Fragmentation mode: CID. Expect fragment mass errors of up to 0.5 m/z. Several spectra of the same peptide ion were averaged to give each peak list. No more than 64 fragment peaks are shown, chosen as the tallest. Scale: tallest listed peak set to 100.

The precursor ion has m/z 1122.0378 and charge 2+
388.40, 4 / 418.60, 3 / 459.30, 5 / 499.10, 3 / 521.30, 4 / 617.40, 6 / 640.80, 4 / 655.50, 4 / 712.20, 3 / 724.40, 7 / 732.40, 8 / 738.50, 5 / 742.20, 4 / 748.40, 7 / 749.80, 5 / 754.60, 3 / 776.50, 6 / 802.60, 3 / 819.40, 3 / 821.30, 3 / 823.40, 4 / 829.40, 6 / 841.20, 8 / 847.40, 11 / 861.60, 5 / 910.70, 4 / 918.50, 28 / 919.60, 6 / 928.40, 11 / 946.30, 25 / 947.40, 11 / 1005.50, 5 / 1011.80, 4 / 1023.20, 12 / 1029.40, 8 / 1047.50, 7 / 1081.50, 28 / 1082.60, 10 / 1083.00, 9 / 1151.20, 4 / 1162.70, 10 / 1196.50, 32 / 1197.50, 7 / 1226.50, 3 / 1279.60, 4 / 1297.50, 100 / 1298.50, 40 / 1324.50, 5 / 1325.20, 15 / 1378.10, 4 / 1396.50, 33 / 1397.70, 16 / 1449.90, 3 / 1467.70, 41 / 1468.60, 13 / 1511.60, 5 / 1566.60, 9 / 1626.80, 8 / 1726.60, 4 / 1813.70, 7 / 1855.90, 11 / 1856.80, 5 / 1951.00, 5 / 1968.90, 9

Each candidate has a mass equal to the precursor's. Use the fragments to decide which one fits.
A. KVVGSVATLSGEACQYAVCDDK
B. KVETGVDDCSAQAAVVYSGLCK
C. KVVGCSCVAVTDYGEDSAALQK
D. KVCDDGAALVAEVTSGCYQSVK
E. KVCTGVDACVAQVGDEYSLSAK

Answer: C
How many b and y ions does each candidate match? 1 for A, 2 for B, 23 for C, 1 for D and 3 for E.

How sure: high
Fragment ions: 388.40 is y3, 617.40 is y6, 732.40 is y7, 861.60 is y8, 1081.50 is y10, 1196.50 is y11, 1297.50 is y12, 1396.50 is y13, 1467.70 is y14, 1566.60 is y15, 776.50 is b8, 847.40 is b9, 946.30 is b10, 1047.50 is b11, 1162.70 is b12, 1511.60 is b15, 1626.80 is b16, 1855.90 is b19, 1968.90 is b20, 1279.60 is y12-H2O, 829.40 is b9-H2O, 928.40 is b10-H2O, 1029.40 is b11-H2O, 1951.00 is b20-H2O, 748.40 is a8, 819.40 is a9, 918.50 is y9 or a10, 947.40 is b10 isotope, 1082.60 is y10 isotope, 1197.50 is y11 isotope, 1298.50 is y12 isotope, 1397.70 is y13 isotope, 1468.60 is y14 isotope, 1856.80 is b19 isotope